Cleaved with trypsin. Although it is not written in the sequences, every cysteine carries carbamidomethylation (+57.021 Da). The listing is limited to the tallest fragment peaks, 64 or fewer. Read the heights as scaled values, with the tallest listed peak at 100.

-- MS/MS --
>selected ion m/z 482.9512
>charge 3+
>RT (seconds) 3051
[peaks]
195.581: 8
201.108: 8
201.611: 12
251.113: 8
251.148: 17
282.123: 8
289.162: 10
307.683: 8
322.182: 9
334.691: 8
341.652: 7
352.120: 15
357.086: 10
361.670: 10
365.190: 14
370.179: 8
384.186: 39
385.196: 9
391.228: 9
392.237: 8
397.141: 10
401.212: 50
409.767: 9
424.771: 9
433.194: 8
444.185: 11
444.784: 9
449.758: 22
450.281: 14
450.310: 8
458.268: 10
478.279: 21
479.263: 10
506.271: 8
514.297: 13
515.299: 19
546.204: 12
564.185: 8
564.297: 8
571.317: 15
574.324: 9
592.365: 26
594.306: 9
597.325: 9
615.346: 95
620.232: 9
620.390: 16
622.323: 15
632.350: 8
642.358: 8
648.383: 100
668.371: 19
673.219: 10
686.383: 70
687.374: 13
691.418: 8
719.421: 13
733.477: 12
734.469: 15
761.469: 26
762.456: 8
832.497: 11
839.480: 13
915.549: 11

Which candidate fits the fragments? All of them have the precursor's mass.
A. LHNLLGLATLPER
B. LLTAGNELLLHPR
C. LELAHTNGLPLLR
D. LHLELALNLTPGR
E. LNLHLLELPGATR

A
Compare the matched b and y ions: 11 for A, 0 for B, 0 for C, 1 for D and 3 for E.

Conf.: firm, 99%
Fragment assignments: 401.212 -> y(3); 201.108 -> y(3)²⁺; 514.297 -> y(4); 615.346 -> y(5); 686.383 -> y(6); 251.148 -> b(2); 365.190 -> b(3); 478.279 -> b(4); 648.383 -> b(6); 761.469 -> b(7); 832.497 -> b(8); 384.186 -> y(3)-NH3; 597.325 -> y(5)-H2O; 668.371 -> y(6)-H2O; 334.691 -> y(6)-H2O²⁺; 391.228 -> y(7)-H2O²⁺; 574.324 -> b(5)-NH3; 915.549 -> b(9)-H2O; 458.268 -> b(9)-H2O²⁺; 515.299 -> b(10)-NH3²⁺; 450.281 -> a(4); 620.390 -> a(6)